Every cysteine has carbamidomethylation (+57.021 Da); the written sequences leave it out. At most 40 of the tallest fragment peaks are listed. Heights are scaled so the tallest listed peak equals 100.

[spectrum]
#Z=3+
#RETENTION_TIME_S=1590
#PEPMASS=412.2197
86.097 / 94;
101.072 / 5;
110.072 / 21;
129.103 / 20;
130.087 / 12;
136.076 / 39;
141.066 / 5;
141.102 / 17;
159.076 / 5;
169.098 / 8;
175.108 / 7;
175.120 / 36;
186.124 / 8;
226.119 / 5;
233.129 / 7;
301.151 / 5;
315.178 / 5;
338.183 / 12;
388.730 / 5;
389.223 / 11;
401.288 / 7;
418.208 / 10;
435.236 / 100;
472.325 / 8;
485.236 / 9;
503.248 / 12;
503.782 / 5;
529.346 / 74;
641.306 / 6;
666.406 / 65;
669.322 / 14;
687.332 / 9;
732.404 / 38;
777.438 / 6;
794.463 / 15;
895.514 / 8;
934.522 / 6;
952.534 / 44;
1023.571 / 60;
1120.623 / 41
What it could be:
1. TTGKDPSIPYR - secure, 99%
Mods: none | Chemical formula: C54H87N15O18 | Explained intensity: 47% | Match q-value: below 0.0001
Identified fragments: 86.097 is imm(L/I), 136.076 is imm(Y), 141.066 is internal-TG-H2O, 159.076 is internal-TG, 175.108 is a2, 175.120 is y1, 186.124 is internal-GK, 301.151 is internal-GKD, 338.183 is y2, 418.208 is y3-NH3, 435.236 is y3, 485.236 is b5-H2O, 503.248 is b5, 669.322 is b7-H2O, 687.332 is b7, 732.404 is y6
Another precursor seems to contribute: IPAGTQHGALIR (3+, m/z 411.91): 401.288 is y3, 472.325 is y4, 529.346 is y5, 666.406 is y6, 794.463 is y7, 895.514 is y8, 952.534 is y9, 1023.571 is y10, 1120.623 is y11

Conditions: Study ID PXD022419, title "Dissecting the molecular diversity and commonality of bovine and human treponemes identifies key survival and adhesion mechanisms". Proteolysis was carried out with trypsin. Mass spectrometer: Q Exactive.